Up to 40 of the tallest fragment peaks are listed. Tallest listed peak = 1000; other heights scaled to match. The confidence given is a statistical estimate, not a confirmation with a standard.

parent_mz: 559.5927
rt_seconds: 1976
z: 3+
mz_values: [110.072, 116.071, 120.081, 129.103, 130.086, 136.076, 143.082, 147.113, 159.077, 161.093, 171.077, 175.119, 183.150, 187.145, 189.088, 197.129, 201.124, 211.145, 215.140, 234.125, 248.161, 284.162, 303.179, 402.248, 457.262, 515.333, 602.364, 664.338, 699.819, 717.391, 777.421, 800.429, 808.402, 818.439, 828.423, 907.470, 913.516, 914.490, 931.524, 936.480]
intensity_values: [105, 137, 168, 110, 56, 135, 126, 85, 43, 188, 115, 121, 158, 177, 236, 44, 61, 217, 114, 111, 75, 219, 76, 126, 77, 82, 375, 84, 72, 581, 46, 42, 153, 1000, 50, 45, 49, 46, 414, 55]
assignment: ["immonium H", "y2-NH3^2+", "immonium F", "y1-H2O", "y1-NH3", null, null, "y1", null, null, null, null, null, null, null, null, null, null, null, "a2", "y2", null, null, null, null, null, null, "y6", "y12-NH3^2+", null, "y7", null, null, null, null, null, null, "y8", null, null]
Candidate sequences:
* NFQEDEHIGEVMTK (confidence 90%)
Mass error: +3.0 ppm | Bond coverage: 5 of 13 | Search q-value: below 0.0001 | From protein: Ribosome assembly protein RSM22, mitochondrial (RSM22, P36056)

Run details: Source species: Saccharomyces cerevisiae. Sample conditions: material: mitochondria; genotype: wild type; method: Orbitrap Exploris 480, DDA positive mode. The proteins had been digested by trypsin. Fragmentation technique: HCD.